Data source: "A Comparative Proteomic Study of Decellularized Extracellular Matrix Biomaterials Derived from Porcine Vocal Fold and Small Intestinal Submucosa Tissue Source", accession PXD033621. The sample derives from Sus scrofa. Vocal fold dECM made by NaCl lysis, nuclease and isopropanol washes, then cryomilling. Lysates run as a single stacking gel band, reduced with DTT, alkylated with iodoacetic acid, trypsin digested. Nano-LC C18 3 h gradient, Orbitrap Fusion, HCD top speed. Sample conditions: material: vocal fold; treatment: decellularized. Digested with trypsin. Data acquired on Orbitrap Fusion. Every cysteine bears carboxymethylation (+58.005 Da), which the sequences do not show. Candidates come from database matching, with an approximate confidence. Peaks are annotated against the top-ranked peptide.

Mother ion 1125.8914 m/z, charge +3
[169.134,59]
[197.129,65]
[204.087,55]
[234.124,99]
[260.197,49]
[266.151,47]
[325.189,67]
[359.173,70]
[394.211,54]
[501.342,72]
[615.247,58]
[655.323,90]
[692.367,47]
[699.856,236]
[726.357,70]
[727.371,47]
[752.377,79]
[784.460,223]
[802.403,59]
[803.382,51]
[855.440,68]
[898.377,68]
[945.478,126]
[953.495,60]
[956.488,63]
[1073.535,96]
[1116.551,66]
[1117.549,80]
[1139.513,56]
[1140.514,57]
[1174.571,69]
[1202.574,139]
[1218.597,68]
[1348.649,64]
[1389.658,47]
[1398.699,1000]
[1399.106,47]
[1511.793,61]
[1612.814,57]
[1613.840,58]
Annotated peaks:
y12	1398.699
y12++	699.856
y7	784.460
y10	1202.574
y8	945.478
a2	234.124
y9	1073.535
b6	655.323
b11 13C	1117.549
y4	501.342
b3	359.173
b7	726.357
b11	1116.551
internal-PV	197.129
b13	1348.649
y13	1511.793
b10	953.495
internal-PV-CO	169.134
internal-PVEQC	615.247
y14	1612.814
internal-PPAQ	394.211
y2	260.197
internal-PPA	266.151
Possible identities:
  NFPPAQAGGLYTMSSQLTLPVEQCPADQILK (prob. 99%)
PTMs: only the fixed ones | Mass error: -0.1 ppm | Matched intensity: 75% | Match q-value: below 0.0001 | Measured neutral mass: 3374.652 Da | Order not fixed by the main ion series: N1-P3, P4-Q6, G8-L10, T12-M13, S14-L17, P20-V21, P25-D27, Q28-I29, L30-K31